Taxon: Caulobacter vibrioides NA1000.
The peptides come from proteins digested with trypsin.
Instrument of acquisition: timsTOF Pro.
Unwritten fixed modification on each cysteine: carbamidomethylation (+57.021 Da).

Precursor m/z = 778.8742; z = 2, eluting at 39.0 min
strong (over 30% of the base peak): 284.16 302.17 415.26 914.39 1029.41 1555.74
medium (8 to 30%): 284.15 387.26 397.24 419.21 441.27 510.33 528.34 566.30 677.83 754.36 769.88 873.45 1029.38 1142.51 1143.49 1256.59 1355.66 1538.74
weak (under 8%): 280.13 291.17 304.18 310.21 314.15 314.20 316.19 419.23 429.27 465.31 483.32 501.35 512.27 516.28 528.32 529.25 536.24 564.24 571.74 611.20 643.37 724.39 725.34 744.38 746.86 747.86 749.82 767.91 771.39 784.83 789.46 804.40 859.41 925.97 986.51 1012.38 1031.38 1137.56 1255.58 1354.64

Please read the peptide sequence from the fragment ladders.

The precursor ion at m/z 778.8742 carries charge 2+, so its neutral mass is 1555.734 Da.

The y ladder begins at 19.018 (water plus a proton) and is read from the C-terminus:
y(n) 291.17: +272.15 = residues left unassigned
y(n) 419.23: +128.06 = Q
y(n) 566.30: +147.07 = F
y(n) 754.36: +188.06 = a gap (could be G + M, or S + T, in either order)
y(n) 914.39: +160.03 = C(+57.02)
y(n) 1029.41: +115.02 = D
y(n) 1142.51: +113.10 = L/I
y(n) 1255.58: +113.07 = L/I
y(n) 1354.64: +99.06 = V
End of the y ladder to MH+: 202.10 = possibly T + T

Take a proton (1.007) as the start and read the b series from the N-terminus:
b(n) 302.17: +301.16 = residues left unassigned
b(n) 415.26: +113.09 = L/I
b(n) 528.34: +113.08 = L/I
b(n) 643.37: +115.03 = D

What the steps support is {202.10}VLLDC{188.06}FQ{272.15}; they leave the rest open. L stands for leucine or isoleucine, which have the same mass.

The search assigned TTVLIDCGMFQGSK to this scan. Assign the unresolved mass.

TT weighs 202.095, for the gap of 202.10.
GM weighs 188.062, for the gap of 188.06.
GSK weighs 272.148, for the gap of 272.15.
Its calculated mass is 1555.737 Da, and the precursor gives 1555.734.

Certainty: 99%
Annotation:
291.17,y3 +GSK
419.23,y4 +Q
566.30,y5 +F
754.36,y7 +GM
914.39,y8 +C
1029.41,y9 +D
1142.51,y10 +I
571.74,y10++
1255.58,y11 +L
1354.64,y12 +V
677.83,y12++
302.17,b3 +TTV
415.26,b4 +L
528.34,b5 +I
643.37,b6 +D
1012.38,y9-NH3
284.16,b3-H2O
397.24,b4-H2O
510.33,b5-H2O
387.26,a4
769.88,prec-H2O++
441.27,int VLID